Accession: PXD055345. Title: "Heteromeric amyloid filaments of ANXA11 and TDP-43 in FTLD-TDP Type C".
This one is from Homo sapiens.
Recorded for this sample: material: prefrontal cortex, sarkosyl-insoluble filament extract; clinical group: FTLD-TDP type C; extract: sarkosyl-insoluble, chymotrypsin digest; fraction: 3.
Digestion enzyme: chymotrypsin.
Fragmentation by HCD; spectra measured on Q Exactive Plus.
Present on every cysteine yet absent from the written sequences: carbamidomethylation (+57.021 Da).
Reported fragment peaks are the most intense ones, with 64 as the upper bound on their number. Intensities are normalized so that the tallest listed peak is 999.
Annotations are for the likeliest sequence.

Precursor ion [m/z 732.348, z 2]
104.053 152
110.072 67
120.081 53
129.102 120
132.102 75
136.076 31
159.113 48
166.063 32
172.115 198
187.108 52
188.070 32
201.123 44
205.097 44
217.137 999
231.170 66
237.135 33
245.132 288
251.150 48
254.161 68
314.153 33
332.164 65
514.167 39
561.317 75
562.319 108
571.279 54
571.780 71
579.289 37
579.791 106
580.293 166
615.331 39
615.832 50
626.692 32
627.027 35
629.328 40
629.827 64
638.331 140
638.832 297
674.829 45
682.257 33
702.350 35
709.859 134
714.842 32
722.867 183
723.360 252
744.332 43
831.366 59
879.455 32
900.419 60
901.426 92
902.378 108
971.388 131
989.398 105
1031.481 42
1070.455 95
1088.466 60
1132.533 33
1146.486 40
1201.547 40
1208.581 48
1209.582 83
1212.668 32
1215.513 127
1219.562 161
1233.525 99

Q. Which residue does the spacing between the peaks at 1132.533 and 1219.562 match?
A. Observed 87.029, residue mass 87.032, matched to serine (S).

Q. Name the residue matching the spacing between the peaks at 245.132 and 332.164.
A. gap=87.032; residue=serine (S); residue mass=87.032

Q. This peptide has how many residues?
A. 13 residues.

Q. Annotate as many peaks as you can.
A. y1 +L (132.102), y2 +V (231.170), y6 (744.332), y7 +S (831.366), y9 +SI (1031.481), y10 +T (1132.533), y11 +S (1219.562), b2 +MI (245.132), b3 +S (332.164), b10 (1146.486), b11 +S (1233.525), y11-H2O (1201.547), b3-H2O (314.153), b7-H2O (702.350), b11-H2O (1215.513), a2 (217.137), M immonium (104.053), H immonium (110.072)

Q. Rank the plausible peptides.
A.
1) MISTSISHCESVL	99%

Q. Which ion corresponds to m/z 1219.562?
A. m/z 1219.562 is labelled y11, which refers to the last 11 residues (STSISHCESVL), charge 1+.

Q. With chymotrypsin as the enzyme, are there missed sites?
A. None.

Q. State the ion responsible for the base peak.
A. m/z 217.137 is identified as a2, representing the first 2 residues (MI), charge 1+, minus CO.